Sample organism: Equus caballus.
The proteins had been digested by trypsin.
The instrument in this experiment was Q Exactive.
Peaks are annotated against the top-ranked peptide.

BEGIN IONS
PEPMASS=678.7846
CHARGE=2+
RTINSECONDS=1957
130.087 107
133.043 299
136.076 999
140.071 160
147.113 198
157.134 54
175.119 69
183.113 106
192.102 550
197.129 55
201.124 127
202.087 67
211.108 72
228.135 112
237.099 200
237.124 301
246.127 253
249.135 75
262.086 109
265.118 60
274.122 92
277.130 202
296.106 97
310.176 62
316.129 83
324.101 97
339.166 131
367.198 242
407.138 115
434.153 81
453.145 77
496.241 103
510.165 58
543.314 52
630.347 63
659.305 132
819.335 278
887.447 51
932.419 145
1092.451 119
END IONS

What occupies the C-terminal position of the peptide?
Lysine, i.e. K.

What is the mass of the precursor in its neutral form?
The neutral mass is 1355.555 Da, from (m/z − 1.00728) × 2.

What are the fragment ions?
| m/z | ion |
|---|---|
| 130.09 | y1-NH3 |
| 133.04 | immonium C(cam) |
| 136.08 | immonium Y |
| 147.11 | y1 |
| 237.12 | a2 |
| 246.13 | int. C[+57.0215]I-CO |
| 262.09 | int. TC[+57.0215] |
| 265.12 | b2 |
| 274.12 | int. C[+57.0215]I |
| 296.11 | int. C[+57.0215]Y-CO |
| 310.18 | y2 |
| 324.10 | int. C[+57.0215]Y |
| 367.20 | y3 |
| 407.14 | b3-H2O |
| 434.15 | int. C[+57.0215]IC[+57.0215] |
| 453.15 | int. C[+57.0215]YE |
| 496.24 | y4 |
| 510.17 | int. C[+57.0215]YEG |
| 659.31 | y5 |
| 819.34 | y6 |
| 932.42 | y7 |
| 1092.45 | y8 |

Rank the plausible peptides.
YTC[+57.0215]IC[+57.0215]YEGYK (very high)